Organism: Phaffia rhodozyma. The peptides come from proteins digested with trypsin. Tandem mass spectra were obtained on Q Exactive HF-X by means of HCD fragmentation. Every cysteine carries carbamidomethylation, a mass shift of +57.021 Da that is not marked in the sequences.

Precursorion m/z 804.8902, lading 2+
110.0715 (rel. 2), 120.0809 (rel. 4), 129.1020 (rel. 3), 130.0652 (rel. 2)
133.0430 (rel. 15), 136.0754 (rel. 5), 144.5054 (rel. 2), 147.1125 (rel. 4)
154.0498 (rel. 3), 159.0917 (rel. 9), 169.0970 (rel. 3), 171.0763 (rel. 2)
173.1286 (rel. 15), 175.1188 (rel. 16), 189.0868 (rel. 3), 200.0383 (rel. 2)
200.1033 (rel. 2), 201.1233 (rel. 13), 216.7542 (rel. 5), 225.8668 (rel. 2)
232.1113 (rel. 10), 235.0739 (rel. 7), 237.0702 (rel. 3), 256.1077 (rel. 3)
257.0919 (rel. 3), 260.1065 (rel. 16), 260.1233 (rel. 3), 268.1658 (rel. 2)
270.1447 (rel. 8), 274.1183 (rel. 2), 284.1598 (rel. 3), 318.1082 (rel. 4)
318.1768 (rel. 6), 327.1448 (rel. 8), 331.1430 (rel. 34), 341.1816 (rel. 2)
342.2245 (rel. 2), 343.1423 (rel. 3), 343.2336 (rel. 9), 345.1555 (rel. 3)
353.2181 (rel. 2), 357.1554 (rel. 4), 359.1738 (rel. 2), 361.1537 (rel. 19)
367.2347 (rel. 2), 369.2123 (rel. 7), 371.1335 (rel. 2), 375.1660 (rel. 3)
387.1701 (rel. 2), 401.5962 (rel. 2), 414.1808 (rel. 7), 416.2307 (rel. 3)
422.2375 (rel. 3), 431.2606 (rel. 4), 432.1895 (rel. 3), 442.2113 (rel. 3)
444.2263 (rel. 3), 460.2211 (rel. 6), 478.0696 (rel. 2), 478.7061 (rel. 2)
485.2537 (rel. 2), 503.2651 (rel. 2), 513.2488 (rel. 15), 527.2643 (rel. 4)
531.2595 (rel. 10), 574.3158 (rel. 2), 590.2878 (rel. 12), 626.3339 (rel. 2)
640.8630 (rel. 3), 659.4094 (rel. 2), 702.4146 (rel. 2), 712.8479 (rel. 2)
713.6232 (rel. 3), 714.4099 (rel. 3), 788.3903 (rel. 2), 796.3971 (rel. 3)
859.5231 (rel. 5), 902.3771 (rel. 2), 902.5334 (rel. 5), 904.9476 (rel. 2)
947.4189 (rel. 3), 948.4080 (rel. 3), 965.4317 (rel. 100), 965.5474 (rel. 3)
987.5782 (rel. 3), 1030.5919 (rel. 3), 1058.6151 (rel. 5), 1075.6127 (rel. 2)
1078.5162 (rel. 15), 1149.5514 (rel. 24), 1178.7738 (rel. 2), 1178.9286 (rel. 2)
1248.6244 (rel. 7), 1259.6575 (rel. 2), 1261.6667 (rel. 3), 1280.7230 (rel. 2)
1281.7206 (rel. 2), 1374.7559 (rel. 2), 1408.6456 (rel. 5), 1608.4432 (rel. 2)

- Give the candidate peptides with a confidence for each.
  TVCVAIPYDQATDR (99%)

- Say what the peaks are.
  133.0430 [Imm-C(cam)] | 136.0754 [Imm-Y] | 173.1286 [a2] | 175.1188 [y1] | 200.1033 [internal-QA] | 201.1233 [b2] | 232.1113 [internal-VC-CO] | 260.1065 [internal-VC] | 331.1430 [internal-CVA] | 343.1423 [b3-H2O] | 359.1738 [internal-VCV] | 361.1537 [b3] | 442.2113 [b4-H2O] | 444.2263 [internal-CVAI] | 460.2211 [b4] | 503.2651 [a5] | 513.2488 [b5-H2O] | 531.2595 [b5] | 590.2878 [y5] | 626.3339 [b6-H2O] | 947.4189 [y8-H2O] | 948.4080 [y8-NH3] | 965.4317 [y8] | 1078.5162 [y9] | 1149.5514 [y10] | 1248.6244 [y11] | 1408.6456 [y12]